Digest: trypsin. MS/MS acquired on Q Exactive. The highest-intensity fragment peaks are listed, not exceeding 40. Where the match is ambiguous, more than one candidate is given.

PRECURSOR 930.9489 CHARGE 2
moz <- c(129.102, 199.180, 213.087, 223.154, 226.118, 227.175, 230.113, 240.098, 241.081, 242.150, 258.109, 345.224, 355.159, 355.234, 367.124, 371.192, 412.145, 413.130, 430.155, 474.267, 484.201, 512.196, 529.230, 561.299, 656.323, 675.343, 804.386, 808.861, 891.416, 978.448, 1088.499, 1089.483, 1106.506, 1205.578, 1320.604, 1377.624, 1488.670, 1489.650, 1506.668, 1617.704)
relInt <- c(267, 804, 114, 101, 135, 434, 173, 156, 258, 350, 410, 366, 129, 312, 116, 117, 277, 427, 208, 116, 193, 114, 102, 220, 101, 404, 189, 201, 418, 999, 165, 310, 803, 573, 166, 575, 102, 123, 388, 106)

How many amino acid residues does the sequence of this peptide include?
Length: 17 residues.

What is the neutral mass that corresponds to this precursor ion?
Neutral mass: 1859.883 Da; formula: (m/z − 1.00728) × 2.

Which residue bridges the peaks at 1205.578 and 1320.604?
Difference 115.026, in line with aspartate (D) (residue mass 115.027).

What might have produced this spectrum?
ILQEGDVQSSENSERIG
Estimated confidence: almost certain, 99%
Also possible: n/a

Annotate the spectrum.
a2 199.180
b2 227.175
internal-QE-28 230.113
internal-QE-18 240.098
internal-LQ 242.150
internal-QE 258.109
y3 345.224
b3 355.234
internal-LQE 371.192
internal-QEGD 430.155
y4 474.267
y5 561.299
b6 656.323
y6 675.343
y7 804.386
y15-18^2 808.861
y8 891.416
y9 978.448
y10-18 1088.499
y10-17 1089.483
y10 1106.506
y11 1205.578
y12 1320.604
y13 1377.624
y14-17 1489.650
y14 1506.668
y15-17 1617.704

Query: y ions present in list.
y3, y4, y5, y6, y7, y8, y9, y10, y11, y12, y13 and y14.

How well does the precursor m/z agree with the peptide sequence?
The m/z should be 930.9503 in theory, so the error is -1.5 ppm.